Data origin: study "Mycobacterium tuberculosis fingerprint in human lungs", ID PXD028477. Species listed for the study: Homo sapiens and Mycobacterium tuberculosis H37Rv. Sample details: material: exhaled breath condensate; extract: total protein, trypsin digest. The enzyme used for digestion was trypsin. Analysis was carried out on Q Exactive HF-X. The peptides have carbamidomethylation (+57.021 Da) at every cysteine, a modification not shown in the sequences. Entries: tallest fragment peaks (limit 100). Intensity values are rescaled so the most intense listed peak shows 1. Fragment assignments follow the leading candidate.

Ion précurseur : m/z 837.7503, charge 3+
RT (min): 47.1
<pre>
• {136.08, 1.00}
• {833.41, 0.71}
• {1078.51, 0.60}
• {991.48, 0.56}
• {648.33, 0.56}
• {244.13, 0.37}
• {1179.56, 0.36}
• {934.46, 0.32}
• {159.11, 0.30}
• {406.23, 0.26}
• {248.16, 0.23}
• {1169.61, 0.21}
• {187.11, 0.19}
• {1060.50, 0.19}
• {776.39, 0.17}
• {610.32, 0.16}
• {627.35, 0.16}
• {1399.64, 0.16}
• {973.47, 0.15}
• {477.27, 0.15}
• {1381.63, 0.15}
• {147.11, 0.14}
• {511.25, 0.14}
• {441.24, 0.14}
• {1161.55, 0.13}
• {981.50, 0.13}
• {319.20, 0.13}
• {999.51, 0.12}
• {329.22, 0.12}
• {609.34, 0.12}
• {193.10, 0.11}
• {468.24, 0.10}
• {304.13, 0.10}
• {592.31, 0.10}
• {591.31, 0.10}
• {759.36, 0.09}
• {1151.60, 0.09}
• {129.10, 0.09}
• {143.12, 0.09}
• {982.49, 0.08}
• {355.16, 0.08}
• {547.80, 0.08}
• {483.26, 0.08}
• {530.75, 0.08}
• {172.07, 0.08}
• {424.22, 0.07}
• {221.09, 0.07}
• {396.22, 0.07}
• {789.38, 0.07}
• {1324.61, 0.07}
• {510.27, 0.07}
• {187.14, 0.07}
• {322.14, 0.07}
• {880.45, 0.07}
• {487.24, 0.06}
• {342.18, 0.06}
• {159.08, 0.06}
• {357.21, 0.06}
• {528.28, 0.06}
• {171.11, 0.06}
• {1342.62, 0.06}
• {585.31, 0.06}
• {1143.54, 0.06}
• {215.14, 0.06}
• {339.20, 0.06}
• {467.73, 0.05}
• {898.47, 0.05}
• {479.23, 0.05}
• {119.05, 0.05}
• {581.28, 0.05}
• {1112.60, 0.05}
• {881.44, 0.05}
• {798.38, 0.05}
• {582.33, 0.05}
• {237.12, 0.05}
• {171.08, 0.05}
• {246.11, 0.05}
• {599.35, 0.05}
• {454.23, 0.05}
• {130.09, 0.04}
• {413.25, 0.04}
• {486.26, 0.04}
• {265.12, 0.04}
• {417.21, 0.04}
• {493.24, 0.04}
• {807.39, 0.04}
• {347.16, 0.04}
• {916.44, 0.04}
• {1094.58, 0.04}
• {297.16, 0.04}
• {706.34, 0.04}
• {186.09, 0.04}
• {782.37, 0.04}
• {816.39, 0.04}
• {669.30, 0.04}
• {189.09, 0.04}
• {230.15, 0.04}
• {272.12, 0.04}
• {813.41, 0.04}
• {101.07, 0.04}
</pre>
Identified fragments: 147.11 = y(1), 248.16 = y(2), 319.20 = y(3), 406.23 = y(4), 477.27 = y(5), 591.31 = y(6), 648.33 = y(7), 776.39 = y(8), 833.41 = y(9), 417.21 = y(9)(2+), 934.46 = y(10), 467.73 = y(10)(2+), 991.48 = y(11), 1078.51 = y(12), 1179.56 = y(13), 1342.62 = y(14), 1399.64 = y(15), 807.39 = y(17)(2+), 187.11 = b(2), 244.13 = b(3), 357.21 = b(4), 528.28 = b(6), 627.35 = b(7), 898.47 = b(10), 999.51 = b(11), 1112.60 = b(12), 1169.61 = b(13), 129.10 = y(1)-18, 130.09 = y(1)-17, 230.15 = y(2)-18, 759.36 = y(8)-17, 973.47 = y(11)-18, 487.24 = y(11)-18(2+), 1060.50 = y(12)-18, 530.75 = y(12)-18(2+), 1161.55 = y(13)-18, 581.28 = y(13)-18(2+), 1324.61 = y(14)-18, 1381.63 = y(15)-18, 798.38 = y(17)-18(2+), 339.20 = b(4)-18, 396.22 = b(5)-18, 510.27 = b(6)-18, 511.25 = b(6)-17, 609.34 = b(7)-18, 610.32 = b(7)-17, 782.37 = b(9)-17, 880.45 = b(10)-18, 881.44 = b(10)-17, 981.50 = b(11)-18, 982.49 = b(11)-17, 1094.58 = b(12)-18, 1151.60 = b(13)-18, 159.11 = a(2), 329.22 = a(4), 599.35 = a(7), 143.12 = int GL-28, 159.08 = int GT, 171.08 = int TS-18, 171.11 = int GL, 172.07 = int GN, 186.09 = int GQ, 187.14 = int TL-28, 189.09 = int TS, 193.10 = int GY-28, 215.14 = int TL, 221.09 = int GY, 237.12 = int YT-28, 246.11 = int TSG, 265.12 = int YT, 272.12 = int VN[Deamidated]G, 304.13 = int GYT-18, 322.14 = int GYT, 342.18 = int GLGN, 347.16 = int TSGT, 101.07 = imm(Q), 136.08 = imm(Y)
Call: SVGLGNVN[Deamidated]GVTLGYTSGTGQGNASATK
Match confidence: fairly high
Mods: deamidation on N8 | Chemical formula: C104H171N31O41 | Theoretical neutral mass: 2510.2249 Da | Mass error: +1.7 ppm | Cleavages seen: 22 of 26 | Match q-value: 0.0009 | Organism: Mycobacterium tuberculosis | Residues whose order the peaks leave open: S1-V2, G5-N6, N8-V10